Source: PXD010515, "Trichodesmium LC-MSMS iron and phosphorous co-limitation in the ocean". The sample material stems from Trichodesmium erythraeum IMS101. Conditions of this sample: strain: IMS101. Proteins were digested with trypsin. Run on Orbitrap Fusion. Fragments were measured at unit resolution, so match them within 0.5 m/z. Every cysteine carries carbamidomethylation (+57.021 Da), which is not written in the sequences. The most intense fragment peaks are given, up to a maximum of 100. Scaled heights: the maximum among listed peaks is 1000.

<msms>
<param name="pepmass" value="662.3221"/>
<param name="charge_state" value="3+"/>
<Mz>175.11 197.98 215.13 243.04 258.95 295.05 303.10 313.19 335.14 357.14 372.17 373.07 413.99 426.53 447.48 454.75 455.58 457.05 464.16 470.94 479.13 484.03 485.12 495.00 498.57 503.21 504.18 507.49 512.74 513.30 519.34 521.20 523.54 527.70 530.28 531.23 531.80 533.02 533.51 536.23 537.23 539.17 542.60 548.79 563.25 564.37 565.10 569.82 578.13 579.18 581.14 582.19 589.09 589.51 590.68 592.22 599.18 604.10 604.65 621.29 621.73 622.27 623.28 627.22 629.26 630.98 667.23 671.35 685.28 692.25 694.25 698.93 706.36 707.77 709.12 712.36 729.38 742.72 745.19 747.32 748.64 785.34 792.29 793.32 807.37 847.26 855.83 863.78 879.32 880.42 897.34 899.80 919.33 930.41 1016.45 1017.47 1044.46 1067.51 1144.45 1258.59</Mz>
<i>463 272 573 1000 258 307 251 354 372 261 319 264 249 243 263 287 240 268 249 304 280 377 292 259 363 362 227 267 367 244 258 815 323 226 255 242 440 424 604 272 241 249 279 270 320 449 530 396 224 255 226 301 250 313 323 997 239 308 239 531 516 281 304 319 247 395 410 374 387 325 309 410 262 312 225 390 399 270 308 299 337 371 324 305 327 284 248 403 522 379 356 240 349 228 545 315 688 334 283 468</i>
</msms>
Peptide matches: {"LEEINQNQHSSLATMNR": "99%"}
Elemental formula: C80H133N27O30S
Calculated monoisotopic mass: 1983.9432 Da
Precursor error: +0.6 ppm
Matched intensity: 23%
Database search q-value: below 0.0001
Taxon: Trichodesmium erythraeum
Precursor neutral mass: 1983.944 Da
Ion assignments:
ion	m/z
b2	243.04
y5	592.22
y4	521.20
a2	215.13
y9	1016.45
y8	879.32
y11	1258.59
y1	175.11
y8 13C	880.42
y14(2+)	807.37
y7	792.29
b3	372.17
y9 13C	1017.47
y12(2+)	694.25
y10	1144.45
b5	599.18